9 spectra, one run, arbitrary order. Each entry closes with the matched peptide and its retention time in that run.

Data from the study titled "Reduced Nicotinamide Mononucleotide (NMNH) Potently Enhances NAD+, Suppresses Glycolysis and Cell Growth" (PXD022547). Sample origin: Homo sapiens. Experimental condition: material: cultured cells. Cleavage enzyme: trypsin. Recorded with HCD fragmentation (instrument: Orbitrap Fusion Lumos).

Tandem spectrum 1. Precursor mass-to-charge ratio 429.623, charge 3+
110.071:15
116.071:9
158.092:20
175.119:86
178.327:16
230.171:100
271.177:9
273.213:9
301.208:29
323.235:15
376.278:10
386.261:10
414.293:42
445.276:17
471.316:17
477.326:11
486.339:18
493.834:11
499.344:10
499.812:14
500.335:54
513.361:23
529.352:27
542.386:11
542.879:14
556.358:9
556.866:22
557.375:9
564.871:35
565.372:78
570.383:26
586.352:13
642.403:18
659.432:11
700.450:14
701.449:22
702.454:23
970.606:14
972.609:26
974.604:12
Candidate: (+229.16)-AIVEK(+229.16)LR - 99%
Annotated peaks:
- 158.092: y1-NH3
- 175.119: y1
- 230.171: whole tag
- 271.177: y2-NH3
- 273.213: a1
- 301.208: b1
- 323.235: y3 2+
- 414.293: b2
- 493.834: y6 2+
- 500.335: b5 2+
- 513.361: b3
- 642.403: b4
RT (min): 37.4

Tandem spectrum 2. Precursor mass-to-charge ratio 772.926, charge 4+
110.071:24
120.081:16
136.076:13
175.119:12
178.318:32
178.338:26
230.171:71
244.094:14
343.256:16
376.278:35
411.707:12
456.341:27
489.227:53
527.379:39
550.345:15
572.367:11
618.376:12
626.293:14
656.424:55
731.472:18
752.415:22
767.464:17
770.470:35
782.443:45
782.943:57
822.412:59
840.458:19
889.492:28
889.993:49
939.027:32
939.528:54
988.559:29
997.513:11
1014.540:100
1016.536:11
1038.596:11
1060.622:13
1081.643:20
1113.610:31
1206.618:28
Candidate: (+229.16)-LLAENEDVVVVDK(+229.16)PSSIPVHPC(+57.02)GR - 99%
Annotated peaks:
- 110.071: immonium H
- 175.119: y1
- 230.171: whole tag
- 244.094: EN internal
- 343.256: b1
- 411.707: y7 2+
- 456.341: b2
- 489.227: y4
- 527.379: b3
- 572.367: VDK(+229.16) internal
- 626.293: y5
- 656.424: b4
- 770.470: b5
- 782.443: y12 2+
- 782.943: y12 2+ isotope
- 822.412: y7
- 889.492: y14 2+
- 889.993: y14 2+ isotope
- 939.027: y15 2+
- 939.528: y15 2+ isotope
- 988.559: y16 2+
- 997.513: b7-NH3
- 1014.540: b7
- 1113.610: b8
- 1206.618: y11
RT (min): 65.0

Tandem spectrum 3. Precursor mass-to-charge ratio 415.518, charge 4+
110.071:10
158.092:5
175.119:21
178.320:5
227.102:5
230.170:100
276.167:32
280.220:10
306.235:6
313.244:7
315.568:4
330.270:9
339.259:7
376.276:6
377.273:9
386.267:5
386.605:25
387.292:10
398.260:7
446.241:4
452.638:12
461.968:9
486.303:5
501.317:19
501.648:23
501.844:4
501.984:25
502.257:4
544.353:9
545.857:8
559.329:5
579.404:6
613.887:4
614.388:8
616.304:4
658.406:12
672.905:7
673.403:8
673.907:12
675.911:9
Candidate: (+229.16)-K(+229.16)K(+229.16)VNPETR - 99%
Annotated peaks:
- 158.092: y1-NH3
- 175.119: y1
- 230.170: whole tag
- 276.167: y2
- 315.568: b2 3+
- 386.605: b4 3+
- 461.968: b6 3+
- 502.257: y4
- 579.404: b4 2+
- 616.304: y5
RT (min): 22.8

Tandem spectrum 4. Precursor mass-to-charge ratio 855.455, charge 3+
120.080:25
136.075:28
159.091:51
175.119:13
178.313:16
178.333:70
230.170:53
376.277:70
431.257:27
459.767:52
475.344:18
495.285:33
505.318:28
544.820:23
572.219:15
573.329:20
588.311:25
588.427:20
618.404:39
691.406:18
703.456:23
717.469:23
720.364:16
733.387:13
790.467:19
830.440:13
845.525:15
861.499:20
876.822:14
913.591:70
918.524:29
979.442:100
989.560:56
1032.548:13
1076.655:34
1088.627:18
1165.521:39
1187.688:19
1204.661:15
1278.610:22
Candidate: (+229.16)-MVMESGDWLVGGDLQVLEK(+229.16) - 99%
Annotated peaks:
- 159.091: immonium W
- 230.170: whole tag
- 376.277: y1
- 505.318: y2
- 618.404: y3
- 717.469: y4
- 720.364: b4
- 845.525: y5
- 979.442: b7
- 1165.521: b8
- 1187.688: y9
- 1278.610: b9
RT (min): 104.0

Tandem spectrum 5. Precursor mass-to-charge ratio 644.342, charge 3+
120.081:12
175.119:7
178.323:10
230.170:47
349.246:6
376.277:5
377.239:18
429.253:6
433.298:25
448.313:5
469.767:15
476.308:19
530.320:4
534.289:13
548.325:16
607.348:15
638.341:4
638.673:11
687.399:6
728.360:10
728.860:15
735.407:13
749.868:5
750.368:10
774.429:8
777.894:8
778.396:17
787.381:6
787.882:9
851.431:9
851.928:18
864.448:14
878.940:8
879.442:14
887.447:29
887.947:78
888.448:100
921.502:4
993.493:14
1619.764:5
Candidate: (+229.16)-FVMQEEFSRDGK(+229.16) - 99%
Annotated peaks:
- 120.081: immonium F
- 230.170: whole tag
- 349.246: a1
- 376.277: y1
- 377.239: b1
- 433.298: y2
- 448.313: a2
- 469.767: y6 2+
- 476.308: b2
- 534.289: y7 2+
- 548.325: y3
- 607.348: b3
- 638.341: precursor-H2O 3+
- 638.673: precursor-NH3 3+
- 687.399: y4-NH3
- 728.360: y10 2+
- 728.860: y10 2+ isotope
- 735.407: b4
- 749.868: b10 2+
- 774.429: y5-NH3
- 777.894: y11 2+
- 864.448: b5
- 921.502: y6-NH3
- 993.493: b6
RT (min): 52.1

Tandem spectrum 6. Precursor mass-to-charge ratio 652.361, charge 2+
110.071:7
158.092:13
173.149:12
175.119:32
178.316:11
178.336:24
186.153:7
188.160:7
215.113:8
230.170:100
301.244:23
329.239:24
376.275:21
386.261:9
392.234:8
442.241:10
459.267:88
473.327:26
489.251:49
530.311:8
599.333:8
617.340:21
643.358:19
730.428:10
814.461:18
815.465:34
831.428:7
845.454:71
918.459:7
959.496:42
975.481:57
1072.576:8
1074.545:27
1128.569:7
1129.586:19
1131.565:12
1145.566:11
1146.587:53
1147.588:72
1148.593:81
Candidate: (+229.16)-VGSGSLDNLGR - 99%
Annotated peaks:
- 158.092: y1-NH3
- 175.119: y1
- 215.113: y2-NH3
- 230.170: whole tag
- 301.244: a1
- 329.239: b1
- 386.261: b2
- 442.241: y4-NH3
- 459.267: y4
- 530.311: b4
- 599.333: b5-H2O
- 617.340: b5
- 643.358: precursor-H2O 2+
- 730.428: b6
- 831.428: y8
- 845.454: b7
- 918.459: y9
- 959.496: b8
- 975.481: y10
- 1072.576: b9
- 1129.586: b10
RT (min): 40.2

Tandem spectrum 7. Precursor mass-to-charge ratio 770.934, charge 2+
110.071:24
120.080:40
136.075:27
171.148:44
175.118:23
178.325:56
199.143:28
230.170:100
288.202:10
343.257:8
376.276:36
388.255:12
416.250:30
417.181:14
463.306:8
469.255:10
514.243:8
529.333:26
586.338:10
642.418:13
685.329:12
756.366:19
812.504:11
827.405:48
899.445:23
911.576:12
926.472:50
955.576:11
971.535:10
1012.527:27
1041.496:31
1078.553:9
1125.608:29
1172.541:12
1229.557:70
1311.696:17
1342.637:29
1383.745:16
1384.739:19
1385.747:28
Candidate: (+229.16)-WLLEC(+57.02)FSK(+229.16) - 99%
Annotated peaks:
- 120.080: immonium F
- 230.170: whole tag
- 376.276: y1
- 388.255: a1
- 416.250: b1
- 463.306: y2
- 529.333: b2
- 642.418: b3
- 899.445: y5
- 1012.527: y6
- 1078.553: b6
- 1125.608: y7
RT (min): 83.6

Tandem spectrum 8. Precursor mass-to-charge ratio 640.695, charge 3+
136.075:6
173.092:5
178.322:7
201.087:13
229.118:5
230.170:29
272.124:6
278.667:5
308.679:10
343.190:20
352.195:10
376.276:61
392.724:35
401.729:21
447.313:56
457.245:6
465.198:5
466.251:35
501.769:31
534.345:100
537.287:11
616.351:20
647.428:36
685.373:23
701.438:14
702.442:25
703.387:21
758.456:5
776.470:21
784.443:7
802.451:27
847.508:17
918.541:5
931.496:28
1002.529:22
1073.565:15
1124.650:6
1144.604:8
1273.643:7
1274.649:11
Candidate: (+42.01)-SEK(+229.16)SVEAAAELSAK(+229.16) - 99%
Annotated peaks:
- 173.092: EA-CO internal
- 201.087: EA internal
- 229.118: VE internal
- 230.170: whole tag
- 272.124: EAA internal
- 308.679: b3 2+
- 343.190: b4-H2O 2+
- 352.195: b4 2+
- 376.276: y1
- 392.724: b5-H2O 2+
- 401.729: b5 2+
- 447.313: y2
- 457.245: b6-H2O 2+
- 466.251: b6 2+
- 501.769: b7 2+
- 534.345: y3
- 537.287: b8 2+
- 616.351: b3
- 647.428: y4
- 685.373: b4-H2O
- 703.387: b4
- 758.456: y5-H2O
- 776.470: y5
- 784.443: b5-H2O
- 802.451: b5
- 847.508: y6
- 918.541: y7
- 931.496: b6
- 1002.529: b7
- 1073.565: b8
- 1144.604: b9
- 1273.643: b10
- 1274.649: b10 isotope
RT (min): 56.7

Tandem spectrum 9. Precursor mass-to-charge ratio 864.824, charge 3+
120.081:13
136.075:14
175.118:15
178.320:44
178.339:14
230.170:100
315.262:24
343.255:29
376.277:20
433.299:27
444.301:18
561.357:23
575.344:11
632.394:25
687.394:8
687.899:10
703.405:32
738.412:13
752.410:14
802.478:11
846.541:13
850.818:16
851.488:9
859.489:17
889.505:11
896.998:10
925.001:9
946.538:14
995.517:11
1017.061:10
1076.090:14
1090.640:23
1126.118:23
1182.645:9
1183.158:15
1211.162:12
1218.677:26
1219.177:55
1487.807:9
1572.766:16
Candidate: (+229.16)-LTMQVSSLQREPFTIAQGK(+229.16) - 99%
Annotated peaks:
- 120.081: immonium F
- 230.170: whole tag
- 315.262: a1
- 343.255: b1
- 376.277: y1
- 433.299: y2
- 444.301: b2
- 561.357: y3
- 575.344: b3
- 632.394: y4
- 687.394: b10 2+
- 687.899: b10 2+ isotope
- 703.405: b4
- 802.478: b5
- 889.505: b6
- 1090.640: y8
RT (min): 70.5